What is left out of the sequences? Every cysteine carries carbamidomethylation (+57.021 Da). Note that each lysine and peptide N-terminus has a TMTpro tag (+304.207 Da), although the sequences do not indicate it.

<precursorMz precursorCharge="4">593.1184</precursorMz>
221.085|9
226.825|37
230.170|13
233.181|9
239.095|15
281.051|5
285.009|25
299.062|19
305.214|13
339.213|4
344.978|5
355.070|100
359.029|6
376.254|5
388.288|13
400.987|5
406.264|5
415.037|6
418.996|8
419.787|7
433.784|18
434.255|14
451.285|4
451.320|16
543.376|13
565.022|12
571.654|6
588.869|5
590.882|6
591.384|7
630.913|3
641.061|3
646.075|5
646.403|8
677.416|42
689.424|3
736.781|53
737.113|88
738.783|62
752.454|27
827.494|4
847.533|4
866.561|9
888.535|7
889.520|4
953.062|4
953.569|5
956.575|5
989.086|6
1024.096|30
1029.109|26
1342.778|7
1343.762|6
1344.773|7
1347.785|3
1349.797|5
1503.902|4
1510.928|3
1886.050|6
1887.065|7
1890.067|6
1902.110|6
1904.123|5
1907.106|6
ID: EKPPEKAPEK
Posterior probability: 95%
PTMs: only the fixed ones | Theoretical neutral mass: 2368.4472 Da | Explained intensity: 24% | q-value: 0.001 | Order not fixed by the main ion series: P3-E5, K6-A7, P8-E9
Peaks accounted for:
221.085|9 <?>
226.825|37 <?>
230.170|13 <?>
233.181|9 <?>
239.095|15 <?>
281.051|5 <?>
285.009|25 <?>
299.062|19 <?>
305.214|13 <tag ion>
339.213|4 <y3++>
344.978|5 <?>
355.070|100 <?>
359.029|6 <?>
376.254|5 <?>
388.288|13 <?>
400.987|5 <?>
406.264|5 <a1>
415.037|6 <?>
418.996|8 <?>
419.787|7 <?>
433.784|18 <b2++>
434.255|14 <b1>
451.285|4 <?>
451.320|16 <y1>
543.376|13 <?>
565.022|12 <b7+++>
571.654|6 <?>
588.869|5 <parent-NH3++++>
590.882|6 <y5++>
591.384|7 <y5++ 13C>
630.913|3 <?>
641.061|3 <?>
646.075|5 <y9+++>
646.403|8 <y6-H2O++>
677.416|42 <y3>
689.424|3 <?>
736.781|53 <?>
737.113|88 <?>
738.783|62 <?>
752.454|27 <y8++>
827.494|4 <PPEKA internal>
847.533|4 <?>
866.561|9 <b2>
888.535|7 <?>
889.520|4 <?>
953.062|4 <?>
953.569|5 <?>
956.575|5 <?>
989.086|6 <?>
1024.096|30 <?>
1029.109|26 <?>
1342.778|7 <?>
1343.762|6 <?>
1344.773|7 <?>
1347.785|3 <?>
1349.797|5 <?>
1503.902|4 <y8>
1510.928|3 <?>
1886.050|6 <?>
1887.065|7 <?>
1890.067|6 <?>
1902.110|6 <b9-NH3>
1904.123|5 <?>
1907.106|6 <?>

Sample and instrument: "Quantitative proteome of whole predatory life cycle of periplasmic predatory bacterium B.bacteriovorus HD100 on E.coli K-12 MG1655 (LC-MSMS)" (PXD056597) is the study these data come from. Taxon: Bdellovibrio bacteriovorus HD100. Experimental condition: strain: HD100 and K-12 MG1655; material: cell pellet; genotype: wild type; medium: Ca/HEPES buffer. Enzyme used for proteolysis: trypsin. For these measurements the instrument was Orbitrap Fusion Lumos.